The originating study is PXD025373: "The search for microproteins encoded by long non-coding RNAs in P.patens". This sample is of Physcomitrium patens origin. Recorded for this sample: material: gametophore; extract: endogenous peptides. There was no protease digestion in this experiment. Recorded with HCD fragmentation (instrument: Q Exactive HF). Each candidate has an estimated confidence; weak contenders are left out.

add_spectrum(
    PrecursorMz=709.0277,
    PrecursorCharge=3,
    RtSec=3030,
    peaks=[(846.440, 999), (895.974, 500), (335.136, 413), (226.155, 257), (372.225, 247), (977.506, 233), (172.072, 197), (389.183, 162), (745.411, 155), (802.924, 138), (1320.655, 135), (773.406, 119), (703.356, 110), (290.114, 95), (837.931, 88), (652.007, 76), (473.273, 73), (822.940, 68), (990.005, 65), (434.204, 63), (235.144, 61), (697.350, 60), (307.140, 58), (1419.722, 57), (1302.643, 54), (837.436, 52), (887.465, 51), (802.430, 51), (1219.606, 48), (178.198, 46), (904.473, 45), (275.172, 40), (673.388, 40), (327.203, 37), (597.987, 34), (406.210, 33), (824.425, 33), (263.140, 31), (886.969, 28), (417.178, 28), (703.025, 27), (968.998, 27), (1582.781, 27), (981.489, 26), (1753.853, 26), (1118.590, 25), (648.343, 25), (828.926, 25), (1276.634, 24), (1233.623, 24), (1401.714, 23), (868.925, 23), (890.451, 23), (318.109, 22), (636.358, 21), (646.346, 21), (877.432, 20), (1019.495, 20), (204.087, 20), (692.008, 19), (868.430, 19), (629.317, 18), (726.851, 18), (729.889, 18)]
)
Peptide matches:
  GNYVSDAFNRAKETVTPKQ, probability 0.99
Modifications: none
Calculated monoisotopic mass: 2124.0600 Da
Mass error: +0.6 ppm
Intensity explained: 77%
Bond coverage: 12 of 18
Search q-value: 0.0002
Precursor neutral mass: 2124.061 Da
Peak identities: 846.440 (y15^2) | 895.974 (y16^2) | 335.136 (b3) | 226.155 (internal PK) | 372.225 (y3) | 977.506 (y17^2) | 172.072 (b2) | 745.411 (y13^2) | 802.924 (y14^2) | 703.356 (prec-17^3) | 837.931 (y15-17^2) | 652.007 (y17^3) | 473.273 (y4) | 990.005 (b18^2) | 434.204 (b4) | 235.144 (internal YV-28) | 307.140 (a3) | 837.436 (y15-18^2) | 887.465 (y16-17^2) | 802.430 (y7) | 275.172 (y2) | 673.388 (y6) | 327.203 (internal TPK) | 406.210 (a4) | 263.140 (internal YV) | 886.969 (y16-18^2) | 417.178 (b4-17) | 703.025 (prec-18^3) | 968.998 (y17-17^2) | 981.489 (b18-17^2) | 1753.853 (b16) | 868.925 (b16-17^2) | 318.109 (b3-17) | 636.358 (y11^2) | 877.432 (b16^2) | 868.430 (b16-18^2) | 726.851 (b13^2)